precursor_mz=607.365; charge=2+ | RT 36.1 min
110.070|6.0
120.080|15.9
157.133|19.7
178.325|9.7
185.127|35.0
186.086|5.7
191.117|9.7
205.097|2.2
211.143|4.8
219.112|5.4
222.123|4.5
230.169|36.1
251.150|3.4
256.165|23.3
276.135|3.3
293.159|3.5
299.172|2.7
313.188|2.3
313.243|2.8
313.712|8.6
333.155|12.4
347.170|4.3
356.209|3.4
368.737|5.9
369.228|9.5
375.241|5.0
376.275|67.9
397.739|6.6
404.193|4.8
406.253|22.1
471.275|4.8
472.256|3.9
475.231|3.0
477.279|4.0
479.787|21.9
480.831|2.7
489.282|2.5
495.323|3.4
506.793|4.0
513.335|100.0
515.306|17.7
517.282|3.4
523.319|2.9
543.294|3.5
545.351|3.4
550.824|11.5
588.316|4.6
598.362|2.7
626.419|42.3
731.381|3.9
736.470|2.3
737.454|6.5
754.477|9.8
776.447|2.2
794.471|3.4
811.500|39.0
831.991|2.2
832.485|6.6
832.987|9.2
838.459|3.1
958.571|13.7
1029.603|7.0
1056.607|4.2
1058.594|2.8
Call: LAAFGQLHK[TMT6plex]
Est. probability: 99%
Other candidates: none in contention
Modified residues: a TMT 6/10/11-plex tag on K9
Molecular formula: C54[13C]4H93N14[15N]O13
Share of listed intensity explained: 84%
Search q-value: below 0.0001
From protein: Interleukin enhancer-binding factor 3 (ILF3, Q12906)
Protein positions: 324-332
Protein's organism: Homo sapiens
Neutral mass: 1212.715 Da
Assignments:
- 110.070: Imm-H
- 120.080: Imm-F
- 157.133: a2
- 185.127: b2
- 186.086: int(GQ)
- 191.117: int(AF-CO)
- 205.097: int(FG)
- 219.112: int(AF)
- 230.169: cleaved tag
- 251.150: int(LH)
- 256.165: b3
- 276.135: int(AFG)
- 299.172: int(GQL)
- 333.155: int(FGQ)
- 347.170: int(AAFG)
- 369.228: y4-NH3++
- 376.275: y1
- 397.739: y5-NH3++
- 404.193: int(AFGQ)
- 406.253: y5++
- 471.275: y6-NH3++
- 479.787: y6++
- 495.323: y2-H2O
- 506.793: y7-NH3++
- 513.335: y2
- 515.306: y7++
- 550.824: y8++
- 588.316: b6
- 598.362: precursor-H2O++
- 626.419: y3
- 736.470: y4-H2O
- 737.454: y4-NH3
- 754.477: y4
- 794.471: y5-NH3
- 811.500: y5
- 838.459: b8
- 958.571: y6
- 1029.603: y7

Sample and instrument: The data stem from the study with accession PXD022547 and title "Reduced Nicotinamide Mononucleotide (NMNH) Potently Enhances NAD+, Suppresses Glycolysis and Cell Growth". The material is from Homo sapiens. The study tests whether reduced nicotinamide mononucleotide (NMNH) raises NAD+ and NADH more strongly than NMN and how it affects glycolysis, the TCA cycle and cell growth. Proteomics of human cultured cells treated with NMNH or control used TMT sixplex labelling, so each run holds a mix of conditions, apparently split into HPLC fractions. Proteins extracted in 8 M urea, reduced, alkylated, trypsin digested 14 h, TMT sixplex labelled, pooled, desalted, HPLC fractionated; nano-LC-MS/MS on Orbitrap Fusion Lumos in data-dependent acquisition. For digestion, trypsin was used. The peptide ions were fragmented by HCD; the mass spectrometer was Orbitrap Fusion Lumos.